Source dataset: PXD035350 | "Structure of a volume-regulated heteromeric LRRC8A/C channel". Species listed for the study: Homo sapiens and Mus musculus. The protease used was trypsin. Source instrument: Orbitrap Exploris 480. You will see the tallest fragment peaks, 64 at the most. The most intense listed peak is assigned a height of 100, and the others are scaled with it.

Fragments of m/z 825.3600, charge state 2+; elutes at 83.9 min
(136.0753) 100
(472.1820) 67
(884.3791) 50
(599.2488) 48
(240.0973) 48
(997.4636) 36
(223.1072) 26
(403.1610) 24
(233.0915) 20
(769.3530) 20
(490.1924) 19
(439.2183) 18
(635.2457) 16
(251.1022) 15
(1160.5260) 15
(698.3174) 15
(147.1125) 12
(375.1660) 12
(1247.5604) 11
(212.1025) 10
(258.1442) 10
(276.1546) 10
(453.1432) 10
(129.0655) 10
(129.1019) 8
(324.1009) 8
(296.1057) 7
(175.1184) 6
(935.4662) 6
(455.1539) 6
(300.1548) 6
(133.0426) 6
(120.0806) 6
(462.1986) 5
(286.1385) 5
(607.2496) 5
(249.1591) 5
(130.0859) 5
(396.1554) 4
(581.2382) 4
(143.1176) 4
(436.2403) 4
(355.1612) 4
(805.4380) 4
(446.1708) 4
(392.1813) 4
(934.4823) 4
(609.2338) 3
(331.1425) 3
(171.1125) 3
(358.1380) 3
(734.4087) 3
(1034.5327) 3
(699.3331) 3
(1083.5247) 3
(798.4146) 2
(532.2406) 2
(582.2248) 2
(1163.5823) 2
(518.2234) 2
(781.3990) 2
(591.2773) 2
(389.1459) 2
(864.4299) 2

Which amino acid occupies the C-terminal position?
Lysine, K.

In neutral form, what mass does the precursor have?
Mass (neutral) 1648.705 Da, computed as (m/z − 1.00728) × 2.

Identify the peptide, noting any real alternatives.
(pyro)-QQYSYIDAVC(cam)YEK
Confidence: high, 99%

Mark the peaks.
147.1125  y1
276.1546  y2
439.2183  y3
599.2488  y4
698.3174  y5
769.3530  y6
884.3791  y7
997.4636  y8
1160.5260  y9
1247.5604  y10
240.0973  b2
403.1610  b3
490.1924  b4
129.1019  y1-H2O
130.0859  y1-NH3
258.1442  y2-H2O
581.2382  y4-H2O
582.2248  y4-NH3
472.1820  b4-H2O
635.2457  b5-H2O
212.1025  a2
375.1660  a3
462.1986  a4
143.1176  internal AV-CO
171.1125  internal AV
223.1072  internal YS-CO
233.0915  internal YS-H2O
251.1022  internal YS
286.1385  internal DAV
296.1057  internal C(cam)Y-CO
300.1548  internal IDA
324.1009  internal C(cam)Y
331.1425  internal AVC(cam)
392.1813  internal YID
446.1708  internal DAVC(cam)
453.1432  internal C(cam)YE
133.0426  immonium C(cam)
136.0753  immonium Y

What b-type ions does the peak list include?
b2, b3 and b4.

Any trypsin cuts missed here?
No missed cleavages.

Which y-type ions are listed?
y1, y2, y3, y4, y5, y6, y7, y8, y9 and y10.

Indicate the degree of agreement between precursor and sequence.
m/z calculated: 825.3612. Resulting error: -1.5 ppm.